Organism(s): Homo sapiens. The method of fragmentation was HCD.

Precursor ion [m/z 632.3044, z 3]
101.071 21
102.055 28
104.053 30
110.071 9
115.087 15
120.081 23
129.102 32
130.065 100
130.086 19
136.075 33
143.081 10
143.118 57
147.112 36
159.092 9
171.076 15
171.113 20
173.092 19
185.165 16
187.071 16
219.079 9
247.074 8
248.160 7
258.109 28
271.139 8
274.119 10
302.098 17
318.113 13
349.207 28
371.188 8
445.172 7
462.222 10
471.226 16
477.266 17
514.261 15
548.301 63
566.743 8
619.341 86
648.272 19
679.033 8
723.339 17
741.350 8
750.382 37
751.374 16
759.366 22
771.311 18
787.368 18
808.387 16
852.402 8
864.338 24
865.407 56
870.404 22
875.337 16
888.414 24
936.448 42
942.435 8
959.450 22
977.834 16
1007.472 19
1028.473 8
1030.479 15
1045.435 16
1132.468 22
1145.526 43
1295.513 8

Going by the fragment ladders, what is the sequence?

Neutral mass 1893.891 Da (precursor m/z 632.3044, 3+).

The y ions, taken from the C-terminus, build up from water plus a proton (19.018):
y1 147.112: +128.094 = K
y2 248.160: +101.048 = T
y3 349.207: +101.047 = T
y4 477.266: +128.059 = Q
y5 548.301: +71.035 = A
y6 619.341: +71.040 = A
y7 750.382: +131.041 = M
y8 865.407: +115.025 = D
y9 936.448: +71.041 = A
y10 1007.472: +71.024 = A
Taking the last y ion from MH+ leaves 887.43 = an unread stretch

b series (read from the N-terminus; start 1.007, a proton):
b 514.261: +513.254 = an unread stretch
b 787.368: +273.107 = a gap that fits C(+57.02) + L/I, or S + W (order open)
b 888.414: +101.046 = T
b 959.450: +71.036 = A
b 1030.479: +71.029 = A

The steps fix [gap 513.254][gap 273.107]TAADMAAQTTK, where a mass stands for residues that they leave open.

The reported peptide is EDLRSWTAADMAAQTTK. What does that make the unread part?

EDLR weighs 513.255, for the gap of 513.254.
SW weighs 273.111, for the gap of 273.107.
The peptide's calculated mass is 1893.889 Da.

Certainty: 99%
Peak labels: 101.071: Q immonium, 102.055: a1, 104.053: M immonium, 115.087: internal-AA-28, 129.102: y1-18, 130.086: y1-17, 143.081: internal-AA, 147.112: y1, 159.092: W immonium, 173.092: internal-TA, 187.071: internal-AD, 219.079: internal-DM-28, 247.074: internal-DM, 248.160: y2, 258.109: internal-AAD, 271.139: internal-AAQ, 274.119: internal-SW, 318.113: internal-ADM, 349.207: y3, 471.226: b8-18(2+), 477.266: y4, 514.261: b4, 548.301: y5, 619.341: y6, 750.382: y7, 787.368: b6, 865.407: y8, 870.404: b7-18, 888.414: b7, 936.448: y9, 942.435: b8-17, 959.450: b8, 1007.472: y10, 1030.479: b9, 1145.526: b10